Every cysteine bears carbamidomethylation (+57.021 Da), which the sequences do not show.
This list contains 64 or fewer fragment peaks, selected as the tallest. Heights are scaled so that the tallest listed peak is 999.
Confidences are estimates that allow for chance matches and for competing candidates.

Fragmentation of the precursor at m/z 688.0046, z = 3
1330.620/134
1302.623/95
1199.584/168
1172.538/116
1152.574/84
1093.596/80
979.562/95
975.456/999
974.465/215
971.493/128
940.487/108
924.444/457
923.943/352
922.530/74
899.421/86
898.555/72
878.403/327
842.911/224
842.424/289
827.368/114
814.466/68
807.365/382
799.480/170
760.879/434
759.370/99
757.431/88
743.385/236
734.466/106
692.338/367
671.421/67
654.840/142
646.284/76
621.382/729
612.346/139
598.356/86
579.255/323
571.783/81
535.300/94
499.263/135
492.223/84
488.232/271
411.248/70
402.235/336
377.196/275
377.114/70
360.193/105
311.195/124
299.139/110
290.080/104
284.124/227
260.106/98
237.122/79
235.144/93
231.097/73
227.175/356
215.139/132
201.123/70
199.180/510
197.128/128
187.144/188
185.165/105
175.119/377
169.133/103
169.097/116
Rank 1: IIVCESGLNTPADLSDMAR
Confidence: very high, 99%
Chemical formula: C85H144N24O31S2; Mass error: +2.4 ppm; Share of listed intensity explained: 39%; Backbone bonds with an ion: 10 of 18; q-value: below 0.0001; Protein: Indole-3-glycerol phosphate synthase (trpC, Q5LRH7); Protein positions: 217-235; Neutral mass: 2060.992 Da; Residues whose order the peaks leave open: V3-G7, L8-T10, M17-A18
What each peak is: 175.119 y1, 377.196 y3, 492.223 y4, 579.255 y5, 692.338 y6, 807.365 y7, 878.403 y8, 975.456 y9, 488.232 y9^2+, 227.175 b2, 759.370 b7, 1172.538 y11-H2O, 199.180 a2, 284.124 PAD internal, 377.114 CES internal

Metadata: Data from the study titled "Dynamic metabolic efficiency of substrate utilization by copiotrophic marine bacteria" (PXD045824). The study's record names Alteromonas macleodii and Ruegeria pomeroyi DSS-3. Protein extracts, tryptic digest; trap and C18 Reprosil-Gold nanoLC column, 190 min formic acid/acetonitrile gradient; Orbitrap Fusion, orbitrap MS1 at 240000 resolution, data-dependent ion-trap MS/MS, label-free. Conditions of this sample: strain: DSS-3; material: cells; medium: glucose + acetate. Proteins were proteolysed with trypsin. MS used: Orbitrap Fusion.